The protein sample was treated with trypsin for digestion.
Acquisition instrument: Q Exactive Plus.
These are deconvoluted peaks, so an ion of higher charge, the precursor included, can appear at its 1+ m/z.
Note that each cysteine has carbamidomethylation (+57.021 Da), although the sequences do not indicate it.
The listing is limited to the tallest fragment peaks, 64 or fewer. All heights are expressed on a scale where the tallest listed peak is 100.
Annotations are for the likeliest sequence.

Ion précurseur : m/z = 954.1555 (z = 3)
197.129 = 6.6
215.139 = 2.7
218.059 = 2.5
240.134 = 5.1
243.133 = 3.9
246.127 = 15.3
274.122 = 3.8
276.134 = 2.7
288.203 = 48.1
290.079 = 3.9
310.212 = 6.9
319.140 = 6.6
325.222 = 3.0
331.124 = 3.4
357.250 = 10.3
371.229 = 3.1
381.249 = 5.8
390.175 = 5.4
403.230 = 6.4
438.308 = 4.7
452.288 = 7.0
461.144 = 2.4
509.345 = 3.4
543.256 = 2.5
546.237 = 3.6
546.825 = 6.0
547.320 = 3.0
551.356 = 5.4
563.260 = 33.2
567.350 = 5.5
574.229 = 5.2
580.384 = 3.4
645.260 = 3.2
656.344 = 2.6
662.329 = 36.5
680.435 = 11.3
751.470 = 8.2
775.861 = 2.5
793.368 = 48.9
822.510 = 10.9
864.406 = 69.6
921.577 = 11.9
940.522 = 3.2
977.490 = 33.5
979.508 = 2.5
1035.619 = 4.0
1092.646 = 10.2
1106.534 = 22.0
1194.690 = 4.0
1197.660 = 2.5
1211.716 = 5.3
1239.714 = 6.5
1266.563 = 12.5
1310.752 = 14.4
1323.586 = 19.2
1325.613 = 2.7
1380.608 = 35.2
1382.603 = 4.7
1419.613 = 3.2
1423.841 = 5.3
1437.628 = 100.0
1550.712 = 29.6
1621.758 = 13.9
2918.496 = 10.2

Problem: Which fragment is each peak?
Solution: 288.203 [y2+ +IR] | 403.230 [y3+ +D] | 563.260 [y4+ +C] | 662.329 [y5+ +V] | 793.368 [y6+ +M] | 864.406 [y7+ +A] | 977.490 [y8+ +L] | 1106.534 [y9+ +E] | 1266.563 [y10+ +C] | 1323.586 [y11+ +G] | 1380.608 [y12+ +G] | 1437.628 [y13+ +G] | 1550.712 [y14+ +L] | 775.861 [y14++] | 1621.758 [y15+ +A] | 243.133 [b2+ +LE] | 371.229 [b3+ +K] | 567.350 [b5+ +PV] | 680.435 [b6+ +I] | 751.470 [b7+ +A] | 822.510 [b8+ +A] | 921.577 [b9+ +V] | 1035.619 [b10+ +N] | 1092.646 [b11+ +G] | 546.825 [b11++] | 1239.714 [b12+ +F] | 1310.752 [b13+ +A] | 1423.841 [b14+ +L] | 546.237 [y4-NH3+] | 1419.613 [y13-H2O+] | 452.288 [b9-H2O++] | 215.139 [a2+] | 1211.716 [a12+] | 197.129 [int(PV)] | 218.059 [int(GC)] | 276.134 [int(GFA)] | 290.079 [int(CE)] | 310.212 [int(PVI)] | 319.140 [int(NGF)] | 325.222 [int(KPV)] | 381.249 [int(PVIA)] | 390.175 [int(NGFA)] | 438.308 [int(KPVI)] | 551.356 [int(PVIAAV)]

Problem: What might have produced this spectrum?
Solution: LEKPVIAAVNGFALGGGCELAMVCDIR
Chance of being right: 99%

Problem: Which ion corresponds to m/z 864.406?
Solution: That's y7+ at m/z 864.406, in other words the last 7 residues (AMVCDIR), charge 1+.